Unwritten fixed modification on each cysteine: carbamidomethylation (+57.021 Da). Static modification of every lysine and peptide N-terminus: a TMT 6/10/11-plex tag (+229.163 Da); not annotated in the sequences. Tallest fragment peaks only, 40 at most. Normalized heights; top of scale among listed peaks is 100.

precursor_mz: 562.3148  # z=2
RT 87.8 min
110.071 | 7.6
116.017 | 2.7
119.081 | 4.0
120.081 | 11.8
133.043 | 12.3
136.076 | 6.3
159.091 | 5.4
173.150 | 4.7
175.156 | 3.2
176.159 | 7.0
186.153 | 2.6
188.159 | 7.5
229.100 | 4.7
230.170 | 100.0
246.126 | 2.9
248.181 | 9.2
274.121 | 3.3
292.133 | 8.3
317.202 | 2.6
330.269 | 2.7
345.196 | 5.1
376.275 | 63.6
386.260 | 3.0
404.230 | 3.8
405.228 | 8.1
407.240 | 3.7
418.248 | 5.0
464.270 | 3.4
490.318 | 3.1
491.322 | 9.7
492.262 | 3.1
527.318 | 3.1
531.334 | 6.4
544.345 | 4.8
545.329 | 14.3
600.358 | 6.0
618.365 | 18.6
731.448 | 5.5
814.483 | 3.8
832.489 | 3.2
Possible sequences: {"STLSLTCL": "very strong, 99%"}
Mods: only the fixed ones | Formula: C45[13C]4H87N10[15N]O16S | Monoisotopic mass: 1122.6158 Da | Backbone bonds with an ion: 6 of 7 | Neutral mass: 1122.615 Da | Residues the ladder does not order: C7-L8
Fragment assignments: 133.043 -> C(cam) immonium, 230.170 -> whole tag, 274.121 -> y2-H2O, 292.133 -> y2, 317.202 -> b1, 418.248 -> b2, 531.334 -> b3, 600.358 -> b4-H2O, 618.365 -> b4, 731.448 -> b5, 814.483 -> b6-H2O, 832.489 -> b6

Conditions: Sample organism: Bos taurus. Recorded for this sample: strain: Holstein; material: blood plasma. Peptides were generated by digestion with trypsin. MS/MS acquired on Q Exactive Plus.